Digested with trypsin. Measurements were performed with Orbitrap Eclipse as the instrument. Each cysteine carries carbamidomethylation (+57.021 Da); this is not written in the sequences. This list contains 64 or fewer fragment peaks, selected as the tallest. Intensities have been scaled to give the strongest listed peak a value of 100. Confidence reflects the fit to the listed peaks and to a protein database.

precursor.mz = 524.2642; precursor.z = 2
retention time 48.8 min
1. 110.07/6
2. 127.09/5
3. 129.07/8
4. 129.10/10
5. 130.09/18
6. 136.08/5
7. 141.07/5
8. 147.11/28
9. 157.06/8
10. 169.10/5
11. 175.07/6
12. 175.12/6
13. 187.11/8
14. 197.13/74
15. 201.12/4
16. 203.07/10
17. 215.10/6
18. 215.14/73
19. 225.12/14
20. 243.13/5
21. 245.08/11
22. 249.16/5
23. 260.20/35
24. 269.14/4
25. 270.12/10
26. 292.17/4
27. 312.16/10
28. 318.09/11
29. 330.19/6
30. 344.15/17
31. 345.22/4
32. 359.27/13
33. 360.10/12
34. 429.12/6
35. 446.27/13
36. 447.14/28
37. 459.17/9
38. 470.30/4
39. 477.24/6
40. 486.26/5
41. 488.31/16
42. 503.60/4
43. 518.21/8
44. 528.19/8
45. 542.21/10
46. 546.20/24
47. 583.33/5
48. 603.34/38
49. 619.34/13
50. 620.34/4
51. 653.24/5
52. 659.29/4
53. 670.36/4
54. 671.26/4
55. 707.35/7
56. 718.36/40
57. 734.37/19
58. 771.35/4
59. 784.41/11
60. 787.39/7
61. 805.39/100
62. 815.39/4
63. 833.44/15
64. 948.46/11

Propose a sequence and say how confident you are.
ELSDDEVIK 0.99

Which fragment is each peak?
147.11 (y1) | 260.20 (y2) | 359.27 (y3) | 488.31 (y4) | 603.34 (y5) | 718.36 (y6) | 805.39 (y7) | 243.13 (b2) | 129.10 (y1-H2O) | 130.09 (y1-NH3) | 470.30 (y4-H2O) | 787.39 (y7-H2O) | 225.12 (b2-H2O) | 312.16 (b3-H2O) | 542.21 (b5-H2O) | 671.26 (b6-H2O) | 215.14 (a2) | 175.07 (SD-CO internal) | 201.12 (LS internal) | 203.07 (SD internal) | 245.08 (DE internal) | 318.09 (SDD internal) | 344.15 (DEV internal) | 360.10 (DDE internal) | 447.14 (SDDE internal) | 459.17 (DDEV internal)
Probably co-isolated: VDVDTEITR, 2+, precursor 524.27. Ions: 175.12 (y1) | 215.10 (b2) | 619.34 (y5) | 659.29 (b6) | 734.37 (y6) | 833.44 (y7) | 948.46 (y8)